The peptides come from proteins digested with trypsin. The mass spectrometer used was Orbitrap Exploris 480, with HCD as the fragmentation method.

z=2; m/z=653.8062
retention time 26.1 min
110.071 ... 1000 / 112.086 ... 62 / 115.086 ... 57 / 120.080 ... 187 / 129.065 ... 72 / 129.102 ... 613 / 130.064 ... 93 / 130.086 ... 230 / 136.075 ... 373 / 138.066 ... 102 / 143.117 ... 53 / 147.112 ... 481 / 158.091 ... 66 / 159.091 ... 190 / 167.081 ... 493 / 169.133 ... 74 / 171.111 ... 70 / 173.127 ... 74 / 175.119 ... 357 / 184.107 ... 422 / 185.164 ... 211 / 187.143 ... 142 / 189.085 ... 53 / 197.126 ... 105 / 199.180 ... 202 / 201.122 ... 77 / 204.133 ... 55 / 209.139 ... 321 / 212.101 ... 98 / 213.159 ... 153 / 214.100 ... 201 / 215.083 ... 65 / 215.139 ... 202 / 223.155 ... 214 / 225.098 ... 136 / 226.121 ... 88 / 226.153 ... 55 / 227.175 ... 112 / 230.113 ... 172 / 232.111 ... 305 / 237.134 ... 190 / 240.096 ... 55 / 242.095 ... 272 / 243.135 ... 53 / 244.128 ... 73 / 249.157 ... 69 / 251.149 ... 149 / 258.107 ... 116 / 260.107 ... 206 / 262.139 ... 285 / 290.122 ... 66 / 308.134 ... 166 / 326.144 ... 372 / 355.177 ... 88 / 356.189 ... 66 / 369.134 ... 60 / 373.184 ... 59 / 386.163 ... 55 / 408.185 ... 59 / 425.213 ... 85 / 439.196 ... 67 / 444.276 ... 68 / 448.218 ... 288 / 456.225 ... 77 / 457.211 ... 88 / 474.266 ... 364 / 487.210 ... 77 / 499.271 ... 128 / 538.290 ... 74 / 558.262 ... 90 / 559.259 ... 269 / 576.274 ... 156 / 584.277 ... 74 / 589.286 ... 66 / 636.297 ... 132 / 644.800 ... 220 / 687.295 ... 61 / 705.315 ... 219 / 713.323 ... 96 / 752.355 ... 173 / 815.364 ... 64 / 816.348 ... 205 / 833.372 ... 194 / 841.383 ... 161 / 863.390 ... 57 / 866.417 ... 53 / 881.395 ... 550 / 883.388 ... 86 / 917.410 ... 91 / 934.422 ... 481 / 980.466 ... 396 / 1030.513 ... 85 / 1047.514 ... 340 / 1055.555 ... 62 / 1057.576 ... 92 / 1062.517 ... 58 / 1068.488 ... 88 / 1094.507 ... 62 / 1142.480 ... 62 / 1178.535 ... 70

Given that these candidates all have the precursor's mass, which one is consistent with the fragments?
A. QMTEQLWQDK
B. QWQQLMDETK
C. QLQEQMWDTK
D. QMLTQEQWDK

It is D, QMLTQEQWDK. b and y ions matched: 7 for A, 2 for B, 2 for C and 11 for D.

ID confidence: 99%
Peak assignments: 147.112 y1+ +K | 262.139 y2+ +D | 448.218 y3+ +W | 576.274 y4+ +Q | 705.315 y5+ +E | 833.372 y6+ +Q | 934.422 y7+ +T | 1047.514 y8+ +L | 1178.535 y9+ +M | 260.107 b2+ +QM | 373.184 b3+ +L | 129.102 y1-H2O+ | 130.086 y1-NH3+ | 244.128 y2-H2O+ | 558.262 y4-H2O+ | 559.259 y4-NH3+ | 815.364 y6-H2O+ | 816.348 y6-NH3+ | 408.185 y6-H2O++ | 917.410 y7-NH3+ | 242.095 b2-H2O+ | 355.177 b3-H2O+ | 456.225 b4-H2O+ | 457.211 b4-NH3+ | 584.277 b5-H2O+ | 713.323 b6-H2O+ | 841.383 b7-H2O+ | 1142.480 b9-H2O+ | 232.111 a2+ | 644.800 prec-H2O++ | 386.163 int QEQ | 487.210 int TQEQ | 159.091 Imm-W